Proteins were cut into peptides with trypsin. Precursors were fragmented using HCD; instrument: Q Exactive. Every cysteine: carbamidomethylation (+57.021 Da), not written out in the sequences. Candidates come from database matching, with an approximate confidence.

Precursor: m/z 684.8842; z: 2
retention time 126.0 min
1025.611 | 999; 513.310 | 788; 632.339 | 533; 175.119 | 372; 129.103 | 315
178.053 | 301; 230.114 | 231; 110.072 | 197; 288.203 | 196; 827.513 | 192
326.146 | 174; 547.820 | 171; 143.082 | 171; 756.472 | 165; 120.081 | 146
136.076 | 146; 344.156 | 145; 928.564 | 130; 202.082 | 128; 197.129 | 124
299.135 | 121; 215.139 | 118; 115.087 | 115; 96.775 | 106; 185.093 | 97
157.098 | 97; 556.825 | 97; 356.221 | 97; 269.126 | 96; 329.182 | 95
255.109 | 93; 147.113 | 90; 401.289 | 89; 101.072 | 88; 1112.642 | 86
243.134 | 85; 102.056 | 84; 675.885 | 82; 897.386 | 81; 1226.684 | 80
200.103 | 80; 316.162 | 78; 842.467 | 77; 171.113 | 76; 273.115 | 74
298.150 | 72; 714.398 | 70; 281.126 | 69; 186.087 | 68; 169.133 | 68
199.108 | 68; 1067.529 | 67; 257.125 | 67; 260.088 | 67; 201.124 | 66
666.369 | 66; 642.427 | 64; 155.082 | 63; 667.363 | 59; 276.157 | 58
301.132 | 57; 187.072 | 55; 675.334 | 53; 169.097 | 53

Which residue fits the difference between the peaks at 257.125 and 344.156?
The peaks are 87.031 apart, matching serine (S) with residue mass 87.032.

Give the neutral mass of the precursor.
It is 1367.754 Da, since (m/z − 1.00728) × 2 gives that value.

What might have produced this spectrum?
AAGGSPTANQLILR
Match confidence: very high, 99%
Could also be: none

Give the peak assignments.
y1 = 175.119 | y2 = 288.203 | y3 = 401.289 | y5 = 642.427 | y6 = 756.472 | y7 = 827.513 | y8 = 928.564 | y9 = 1025.611 | y9++ = 513.310 | y10 = 1112.642 | y10++ = 556.825 | y12 = 1226.684 | b2 = 143.082 | b3 = 200.103 | b4 = 257.125 | b5 = 344.156 | y10-H2O++ = 547.820 | b5-H2O = 326.146 | a2 = 115.087 | a5 = 316.162 | precursor-H2O++ = 675.885 | int(SP-CO) = 157.098 | int(PT-CO) = 171.113 | int(SP) = 185.093 | int(AN) = 186.087 | int(PT) = 199.108 | int(GGS) = 202.082 | int(GGSP) = 299.135 | imm Q = 101.072

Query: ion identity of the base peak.
The peak at m/z 1025.611 is the ion y9, which here means the last 9 residues (PTANQLILR), charge 1+.

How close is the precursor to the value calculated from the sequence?
Error +1.3 ppm vs. calculated m/z 684.8833.

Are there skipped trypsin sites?
No site was missed.

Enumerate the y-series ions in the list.
y1, y2, y3, y5, y6, y7, y8, y9, y10 and y12.